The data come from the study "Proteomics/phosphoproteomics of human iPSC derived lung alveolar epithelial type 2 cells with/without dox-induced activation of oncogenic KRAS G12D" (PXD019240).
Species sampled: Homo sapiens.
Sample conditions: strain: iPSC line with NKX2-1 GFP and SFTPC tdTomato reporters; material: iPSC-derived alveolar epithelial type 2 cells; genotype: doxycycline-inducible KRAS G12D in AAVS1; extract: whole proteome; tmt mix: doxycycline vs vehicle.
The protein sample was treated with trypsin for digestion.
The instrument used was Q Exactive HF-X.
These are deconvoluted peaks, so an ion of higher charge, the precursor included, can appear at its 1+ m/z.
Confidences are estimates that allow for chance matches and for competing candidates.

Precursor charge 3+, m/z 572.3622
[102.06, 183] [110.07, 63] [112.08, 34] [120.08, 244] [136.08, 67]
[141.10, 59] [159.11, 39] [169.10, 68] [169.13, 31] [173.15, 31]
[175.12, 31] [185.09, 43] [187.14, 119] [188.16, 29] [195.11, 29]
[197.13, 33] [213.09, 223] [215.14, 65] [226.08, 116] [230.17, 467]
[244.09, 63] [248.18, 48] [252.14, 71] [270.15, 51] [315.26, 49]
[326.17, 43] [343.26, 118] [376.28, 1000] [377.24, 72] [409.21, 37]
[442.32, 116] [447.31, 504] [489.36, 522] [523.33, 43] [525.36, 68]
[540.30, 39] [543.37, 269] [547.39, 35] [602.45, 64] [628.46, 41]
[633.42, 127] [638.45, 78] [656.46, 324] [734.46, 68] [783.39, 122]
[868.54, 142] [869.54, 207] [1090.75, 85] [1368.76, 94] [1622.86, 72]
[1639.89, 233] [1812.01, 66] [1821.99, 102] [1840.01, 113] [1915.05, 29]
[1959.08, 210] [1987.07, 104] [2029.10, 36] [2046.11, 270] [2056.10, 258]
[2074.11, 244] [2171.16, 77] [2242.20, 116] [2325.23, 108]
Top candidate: (tmt)-LVTLPDITSVAK(tmt) (prob. 0.99)
Molecular formula: C73[13C]8H141N15[15N]2O22
Monoisotopic mass: 1714.0646 Da
Mass error: +0.1 ppm
Bond coverage: 9 of 11
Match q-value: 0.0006
Protein: Serine dehydratase-like (SDSL, Q96GA7)
Neutral mass: 1714.065 Da
Residues the ladder does not order: P5-D6, S9-V10
Fragment annotation:
  230.17 tag ion
  315.26 a1
  326.17 LPD internal
  343.26 b1
  376.28 y1
  442.32 b2
  447.31 y2
  525.36 b3-18
  543.37 b3
  628.46 a4
  633.42 y4
  638.45 b4-18
  656.46 b4
  734.46 y5
  868.54 b6